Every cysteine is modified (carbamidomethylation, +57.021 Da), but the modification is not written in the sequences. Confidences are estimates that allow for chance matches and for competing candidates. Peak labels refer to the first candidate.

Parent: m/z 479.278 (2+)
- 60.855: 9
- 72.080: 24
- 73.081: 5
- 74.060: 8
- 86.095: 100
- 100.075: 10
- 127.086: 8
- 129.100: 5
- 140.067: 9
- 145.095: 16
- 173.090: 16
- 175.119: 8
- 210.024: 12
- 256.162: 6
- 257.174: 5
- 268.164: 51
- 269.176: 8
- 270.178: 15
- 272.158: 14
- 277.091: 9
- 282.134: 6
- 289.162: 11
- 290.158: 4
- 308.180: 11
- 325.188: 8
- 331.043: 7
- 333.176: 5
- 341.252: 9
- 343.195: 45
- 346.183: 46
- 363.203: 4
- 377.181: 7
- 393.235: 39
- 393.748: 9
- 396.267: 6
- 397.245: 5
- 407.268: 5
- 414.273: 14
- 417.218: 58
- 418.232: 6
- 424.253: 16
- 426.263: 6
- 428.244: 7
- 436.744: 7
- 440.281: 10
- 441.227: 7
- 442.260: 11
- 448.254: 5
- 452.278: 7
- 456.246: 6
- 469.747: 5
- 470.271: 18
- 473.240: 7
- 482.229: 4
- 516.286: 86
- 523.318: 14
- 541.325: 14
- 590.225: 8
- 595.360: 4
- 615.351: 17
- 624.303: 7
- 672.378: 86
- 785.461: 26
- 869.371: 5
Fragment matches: imm V 72.080, imm T 74.060, imm L/I 86.095, a2 145.095, b2 173.090, y1 175.119, internal GVV 256.162, b3-H2O 268.164, internal IGV 270.178, internal TIG 272.158, y3 289.162, y7++ 308.180, b4-H2O 325.188, b4 343.195, y4 346.183, y9++ 393.235, y5 417.218, b5-H2O 424.253, b5 442.260, p-H2O++ 470.271, y6 516.286, b6-H2O 523.318, b6 541.325, y7 615.351, y8 672.378, y9 785.461
Possible identities:
1. ATIGVVAGGGR	firm, 99%
Modified residues: none
Molecular formula: C40H72N14O13
Calculated mass: 956.5403 Da
Bond coverage: 8 of 10
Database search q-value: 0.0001
From protein: Large ribosomal subunit protein uL2 (rpl2P, I3R7Q6)
Organism: Haloferax mediterranei
Residues the ladder does not order: A1-T2

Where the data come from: The sample comes from Haloferax mediterranei ATCC 33500. The sample: strain: R-4 (ATCC 33500); material: membrane fraction (detergent micelles); genotype: wild type; treatment: anaerobic with 50 mM nitrate (denitrifying); time: 6 days anaerobic incubation; medium: 20% salt water with 0.5% yeast extract; extract: Triton X-100 solubilised membrane proteins; method: reversed-phase peptide LC, positive ESI QTOF, Auto MS/MS. Digestion: trypsin. Dissociation method: CID.